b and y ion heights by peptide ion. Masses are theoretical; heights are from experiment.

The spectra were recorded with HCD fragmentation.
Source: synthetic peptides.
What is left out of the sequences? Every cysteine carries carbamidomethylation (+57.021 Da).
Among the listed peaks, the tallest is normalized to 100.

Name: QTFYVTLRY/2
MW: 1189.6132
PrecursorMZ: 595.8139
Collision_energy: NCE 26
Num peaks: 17
182.081 6 y1
230.114 23 b2
326.195 1 y5^2
338.182 10 y2
377.182 7 b3
407.727 4 y6^2
451.266 14 y3
481.261 5 y7^2
505.277 8 b8^2
531.785 1 y8^2
540.245 4 b4
552.314 100 y4
639.314 1 b5
651.382 72 y5
814.446 42 y6
961.514 45 y7
1062.562 7 y8

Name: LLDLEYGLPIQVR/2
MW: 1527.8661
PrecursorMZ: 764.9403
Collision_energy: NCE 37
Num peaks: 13
175.119 42 y1
227.175 47 b2
274.187 12 y2
342.202 93 b3
402.246 12 y3
455.286 7 b4
612.383 86 y5
725.467 16 y6
782.488 91 y7
945.552 100 y8
1074.594 45 y9
1187.678 15 y10
1302.705 33 y11

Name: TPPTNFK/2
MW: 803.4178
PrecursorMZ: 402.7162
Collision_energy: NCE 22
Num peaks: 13
147.113 1 y1
199.108 26 b2
294.181 1 y2
296.160 1 b3
303.666 13 y5^2
352.192 63 y6^2
397.208 1 b4
408.224 1 y3
509.272 3 y4
511.251 1 b5
606.325 100 y5
658.320 1 b6
703.377 6 y6